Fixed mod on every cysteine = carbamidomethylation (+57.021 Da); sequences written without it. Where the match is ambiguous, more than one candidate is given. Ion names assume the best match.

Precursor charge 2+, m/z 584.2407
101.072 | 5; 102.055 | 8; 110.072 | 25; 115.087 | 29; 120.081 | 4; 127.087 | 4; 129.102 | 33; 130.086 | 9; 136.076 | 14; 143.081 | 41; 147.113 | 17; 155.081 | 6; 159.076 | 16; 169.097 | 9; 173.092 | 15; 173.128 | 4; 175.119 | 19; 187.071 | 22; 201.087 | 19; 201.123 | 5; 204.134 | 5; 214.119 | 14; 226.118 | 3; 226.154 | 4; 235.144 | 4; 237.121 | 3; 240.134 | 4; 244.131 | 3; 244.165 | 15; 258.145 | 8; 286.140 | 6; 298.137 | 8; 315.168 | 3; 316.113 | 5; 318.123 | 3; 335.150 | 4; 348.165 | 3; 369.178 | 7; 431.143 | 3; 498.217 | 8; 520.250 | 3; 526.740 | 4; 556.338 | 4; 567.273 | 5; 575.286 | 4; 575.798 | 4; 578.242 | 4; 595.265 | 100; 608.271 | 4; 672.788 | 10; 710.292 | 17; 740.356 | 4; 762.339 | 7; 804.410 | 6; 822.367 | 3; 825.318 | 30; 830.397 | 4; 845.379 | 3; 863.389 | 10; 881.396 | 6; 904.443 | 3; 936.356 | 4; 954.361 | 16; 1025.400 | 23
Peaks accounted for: 175.119: y1 +R, 335.150: y2 +C, 498.217: y3 +Y, 595.265: y4 +P, 710.292: y5 +D, 825.318: y6 +D, 954.361: y7 +E, 1025.400: y8 +A, 143.081: b2 +AA, 214.119: b3 +A, 318.123: y2-NH3, 578.242: y4-NH3, 936.356: y7-H2O, 115.087: a2, 173.092: internal AE-CO, 201.087: internal AE, 316.113: internal AED, 431.143: internal AEDD, 102.055: immonium E, 136.076: immonium Y
Candidate: AAAEDDPYCR (confidence 99%)
Formula: C47H70N14O19S; Monoisotopic mass: 1166.4662 Da; Error: +0.5 ppm; Matched intensity: 54%; Neutral mass: 1166.467 Da; Order not shown by the fragments: none

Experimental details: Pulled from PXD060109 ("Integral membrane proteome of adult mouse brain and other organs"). Species of origin: Mus musculus. Conditions of this sample: genotype: wild type; material: lung; extract: integral membrane fraction (carbonate-extracted); time: adult. Enzyme: trypsin.